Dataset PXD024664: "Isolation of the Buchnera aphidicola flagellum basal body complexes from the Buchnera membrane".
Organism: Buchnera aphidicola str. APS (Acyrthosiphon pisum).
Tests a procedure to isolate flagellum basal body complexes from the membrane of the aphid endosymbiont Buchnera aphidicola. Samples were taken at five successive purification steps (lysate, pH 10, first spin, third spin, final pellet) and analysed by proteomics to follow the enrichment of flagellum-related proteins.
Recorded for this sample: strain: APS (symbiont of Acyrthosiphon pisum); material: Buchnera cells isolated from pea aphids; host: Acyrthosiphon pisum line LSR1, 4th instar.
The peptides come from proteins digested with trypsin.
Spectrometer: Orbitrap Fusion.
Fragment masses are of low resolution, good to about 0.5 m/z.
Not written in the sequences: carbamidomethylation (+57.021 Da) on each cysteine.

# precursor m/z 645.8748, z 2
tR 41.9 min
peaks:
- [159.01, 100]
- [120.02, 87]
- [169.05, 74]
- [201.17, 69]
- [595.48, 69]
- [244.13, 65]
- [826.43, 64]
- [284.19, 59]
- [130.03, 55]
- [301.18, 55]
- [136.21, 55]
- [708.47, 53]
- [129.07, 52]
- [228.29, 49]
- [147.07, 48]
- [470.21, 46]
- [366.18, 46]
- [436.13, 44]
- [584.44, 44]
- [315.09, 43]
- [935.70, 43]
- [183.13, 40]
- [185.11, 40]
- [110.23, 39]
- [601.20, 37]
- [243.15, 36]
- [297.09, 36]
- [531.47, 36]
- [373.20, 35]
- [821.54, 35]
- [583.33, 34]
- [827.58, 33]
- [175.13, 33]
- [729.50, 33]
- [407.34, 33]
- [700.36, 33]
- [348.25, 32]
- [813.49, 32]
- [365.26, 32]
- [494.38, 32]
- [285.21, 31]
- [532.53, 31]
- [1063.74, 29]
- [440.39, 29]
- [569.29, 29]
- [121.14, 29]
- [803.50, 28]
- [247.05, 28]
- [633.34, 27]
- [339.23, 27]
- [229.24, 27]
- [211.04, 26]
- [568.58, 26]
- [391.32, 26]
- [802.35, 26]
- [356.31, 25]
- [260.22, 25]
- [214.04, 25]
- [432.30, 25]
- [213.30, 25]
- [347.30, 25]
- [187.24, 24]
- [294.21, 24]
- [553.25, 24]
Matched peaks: {"imm(F)": 120.02, "y1": 147.07, "b2-NH3": 211.04, "b2": 228.29, "y2": 260.22, "b3-NH3": 339.23, "b3": 356.31, "y3": 407.34, "b4": 470.21, "y4": 494.38, "b5": 583.33, "y5": 595.48, "y6": 708.47, "y7-H2O": 803.50, "y7": 821.54, "y8": 935.70, "y9": 1063.74}
Suggested sequence: LNQNLITSFIK
Assignment confidence: confident, 99%
PTMs: none
Formula: C59H99N15O17
Error: +0.5 ppm
Matched intensity: 27%
Bonds covered: 9 of 10
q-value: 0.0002
Source protein: UDP-N-acetylglucosamine--N-acetylmuramyl-(pentapeptide) pyrophosphoryl-undecaprenol N-acetylglucosamine transferase (murG, P57311)
Location: 233-243
Order not shown by the fragments: L1-N2